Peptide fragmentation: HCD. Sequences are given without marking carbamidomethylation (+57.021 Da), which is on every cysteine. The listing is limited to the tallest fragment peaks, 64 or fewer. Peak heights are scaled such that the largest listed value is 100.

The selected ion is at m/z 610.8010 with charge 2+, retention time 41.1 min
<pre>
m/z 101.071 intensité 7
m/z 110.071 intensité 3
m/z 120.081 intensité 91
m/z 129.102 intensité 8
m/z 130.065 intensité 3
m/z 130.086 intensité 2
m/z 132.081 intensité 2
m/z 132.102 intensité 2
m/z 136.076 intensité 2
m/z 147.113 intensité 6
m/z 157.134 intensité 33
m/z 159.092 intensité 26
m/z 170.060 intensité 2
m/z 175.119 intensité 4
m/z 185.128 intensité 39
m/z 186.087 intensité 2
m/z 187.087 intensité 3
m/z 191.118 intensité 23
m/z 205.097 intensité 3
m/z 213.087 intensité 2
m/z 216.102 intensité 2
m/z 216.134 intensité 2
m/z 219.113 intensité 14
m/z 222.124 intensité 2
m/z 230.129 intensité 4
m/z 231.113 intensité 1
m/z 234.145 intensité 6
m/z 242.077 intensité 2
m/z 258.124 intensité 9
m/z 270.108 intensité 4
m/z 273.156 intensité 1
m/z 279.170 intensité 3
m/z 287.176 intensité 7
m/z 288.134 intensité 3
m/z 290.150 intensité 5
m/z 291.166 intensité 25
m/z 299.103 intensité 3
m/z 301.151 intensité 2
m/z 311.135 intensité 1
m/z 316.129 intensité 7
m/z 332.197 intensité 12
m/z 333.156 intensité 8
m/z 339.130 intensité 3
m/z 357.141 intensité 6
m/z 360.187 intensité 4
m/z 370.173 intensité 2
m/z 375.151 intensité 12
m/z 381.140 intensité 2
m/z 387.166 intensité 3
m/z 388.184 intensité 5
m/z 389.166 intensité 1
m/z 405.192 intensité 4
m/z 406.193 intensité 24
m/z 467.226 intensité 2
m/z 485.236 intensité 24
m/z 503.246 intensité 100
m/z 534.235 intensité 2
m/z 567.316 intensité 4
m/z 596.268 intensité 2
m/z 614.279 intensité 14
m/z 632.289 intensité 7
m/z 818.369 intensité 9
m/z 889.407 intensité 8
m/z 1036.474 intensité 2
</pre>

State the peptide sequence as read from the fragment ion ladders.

The 2+ precursor ion, m/z 610.8010, has neutral mass 1219.587 Da.

y series | from C-terminus | start H2O + H+ (19.018):
y1 147.113: +128.095 = K
y2 234.145: +87.032 = S
y3 291.166: +57.021 = G
y4 406.193: +115.027 = maybe D
y5 503.246: +97.053 = P
y6 632.289: +129.043 = E
y7 818.369: +186.080 = W
y8 889.407: +71.038 = A
y9 1036.474: +147.067 = F
From the last y ion up to MH+: 184.12 = possibly A + L/I (order not shown)

b ladder as read from the N-terminus, with a proton (1.007) as the base:
b2 185.128: +184.121 = possibly A + L/I (order not shown)
b3 332.197: +147.069 = F

From these steps alone: <gap 184.121>FAWEP<gap 115.027>GSK.

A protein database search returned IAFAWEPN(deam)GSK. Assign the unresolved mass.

IA weighs 184.121, for the gap of 184.121.
N(deam) weighs 115.027, for the gap of 115.027.
Whole peptide: calculated 1219.587 Da, measured 1219.587.

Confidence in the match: 99%
Peak annotations: 147.113 = y1 +K, 234.145 = y2 +S, 291.166 = y3 +G, 406.193 = y4 +N(deam), 503.246 = y5 +P, 632.289 = y6 +E, 818.369 = y7 +W, 889.407 = y8 +A, 1036.474 = y9 +F, 185.128 = b2 +IA, 332.197 = b3 +F, 129.102 = y1-H2O, 130.086 = y1-NH3, 216.134 = y2-H2O, 273.156 = y3-H2O, 388.184 = y4-H2O, 389.166 = y4-NH3, 485.236 = y5-H2O, 614.279 = y6-H2O, 157.134 = a2, 191.118 = internal AF-CO, 213.087 = internal PN(deam), 219.113 = internal AF, 230.129 = internal AW-CO, 258.124 = internal AW, 270.108 = internal PN(deam)G, 288.134 = internal WE-CO, 290.150 = internal AFA, 316.129 = internal WE, 357.141 = internal PN(deam)GS, 387.166 = internal AWE, 405.192 = internal FAW, 534.235 = internal FAWE, 120.081 = imm. F, 159.092 = imm. W